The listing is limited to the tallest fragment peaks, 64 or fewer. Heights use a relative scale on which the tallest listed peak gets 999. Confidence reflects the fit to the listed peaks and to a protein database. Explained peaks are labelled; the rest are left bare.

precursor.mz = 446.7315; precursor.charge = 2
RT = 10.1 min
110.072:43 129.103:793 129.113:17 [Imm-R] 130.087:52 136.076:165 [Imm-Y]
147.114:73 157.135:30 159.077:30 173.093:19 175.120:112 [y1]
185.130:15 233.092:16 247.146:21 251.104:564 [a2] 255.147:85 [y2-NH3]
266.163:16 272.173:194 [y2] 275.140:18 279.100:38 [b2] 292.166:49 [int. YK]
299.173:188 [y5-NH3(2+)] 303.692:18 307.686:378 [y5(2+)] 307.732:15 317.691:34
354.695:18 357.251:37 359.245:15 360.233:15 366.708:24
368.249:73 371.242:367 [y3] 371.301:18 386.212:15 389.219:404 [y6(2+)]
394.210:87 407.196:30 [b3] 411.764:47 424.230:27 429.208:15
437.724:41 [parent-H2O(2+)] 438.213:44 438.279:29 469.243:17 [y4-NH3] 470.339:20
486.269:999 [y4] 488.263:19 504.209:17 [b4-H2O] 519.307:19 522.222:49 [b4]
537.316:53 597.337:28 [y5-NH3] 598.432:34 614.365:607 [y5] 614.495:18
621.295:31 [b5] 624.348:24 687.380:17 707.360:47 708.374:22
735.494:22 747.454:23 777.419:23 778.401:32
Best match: DYKDVPR
Confidence: 0.99
Mods: none | Calculated mass: 891.4450 Da | Bond coverage: 6 of 6 | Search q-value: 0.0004 | Measured neutral mass: 891.448 Da | Order not shown by the fragments: none

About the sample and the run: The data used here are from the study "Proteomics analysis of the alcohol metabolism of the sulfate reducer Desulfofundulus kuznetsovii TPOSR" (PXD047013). Organism: Desulfofundulus sp. TPOSR. Sample details: strain: TPOSR (DSM 110707); genome: GCF_011393055.1; material: cells; treatment: methanol (20 mM) as electron donor; time: mid-exponential phase. The digesting enzyme was trypsin. Peptides were fragmented with HCD and the spectra were recorded on Orbitrap Exploris 480.